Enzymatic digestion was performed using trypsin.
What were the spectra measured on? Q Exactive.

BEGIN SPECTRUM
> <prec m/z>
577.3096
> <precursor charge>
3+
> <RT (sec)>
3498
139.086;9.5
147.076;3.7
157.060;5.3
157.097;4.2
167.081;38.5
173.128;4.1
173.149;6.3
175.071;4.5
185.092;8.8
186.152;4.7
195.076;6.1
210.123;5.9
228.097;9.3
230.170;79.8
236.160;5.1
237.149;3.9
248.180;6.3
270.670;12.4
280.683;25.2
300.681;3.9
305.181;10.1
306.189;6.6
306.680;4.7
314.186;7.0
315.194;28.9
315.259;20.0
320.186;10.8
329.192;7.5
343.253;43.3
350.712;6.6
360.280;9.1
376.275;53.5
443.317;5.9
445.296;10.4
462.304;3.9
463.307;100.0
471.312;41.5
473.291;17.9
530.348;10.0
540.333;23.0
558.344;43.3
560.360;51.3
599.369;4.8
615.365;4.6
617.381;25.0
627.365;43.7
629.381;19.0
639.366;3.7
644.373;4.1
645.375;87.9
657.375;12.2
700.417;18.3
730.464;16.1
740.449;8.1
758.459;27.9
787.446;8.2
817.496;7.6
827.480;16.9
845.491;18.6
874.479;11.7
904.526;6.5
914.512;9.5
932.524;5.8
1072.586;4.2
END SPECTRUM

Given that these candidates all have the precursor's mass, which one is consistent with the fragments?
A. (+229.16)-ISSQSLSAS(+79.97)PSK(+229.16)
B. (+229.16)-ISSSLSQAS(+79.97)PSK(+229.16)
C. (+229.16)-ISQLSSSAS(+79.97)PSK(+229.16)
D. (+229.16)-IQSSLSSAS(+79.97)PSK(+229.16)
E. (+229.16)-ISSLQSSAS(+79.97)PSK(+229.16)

The answer is D.

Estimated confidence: very high, 99%
Marked peaks: 147.076 is internal SS-CO, 157.060 is internal SS-H2O, 157.097 is internal PS-CO, 167.081 is internal PS-H2O, 175.071 is internal SS, 185.092 is internal PS, 230.170 is intact tag, 280.683 is y3^2, 315.194 is y4-H3PO4^2, 315.259 is a1, 343.253 is b1, 350.712 is y5-H3PO4^2, 376.275 is y1, 443.317 is a2, 445.296 is y2-H2O, 463.307 is y2, 471.312 is b2, 530.348 is a3, 540.333 is b3-H2O, 558.344 is b3, 560.360 is y3, 617.381 is a4, 627.365 is b4-H2O, 629.381 is y4-H3PO4, 645.375 is b4, 700.417 is y5-H3PO4, 730.464 is a5, 740.449 is b5-H2O, 758.459 is b5, 787.446 is y6-H3PO4, 817.496 is a6, 827.480 is b6-H2O, 845.491 is b6, 874.479 is y7-H3PO4, 904.526 is a7, 914.512 is b7-H2O, 932.524 is b7, 1072.586 is b9-H3PO4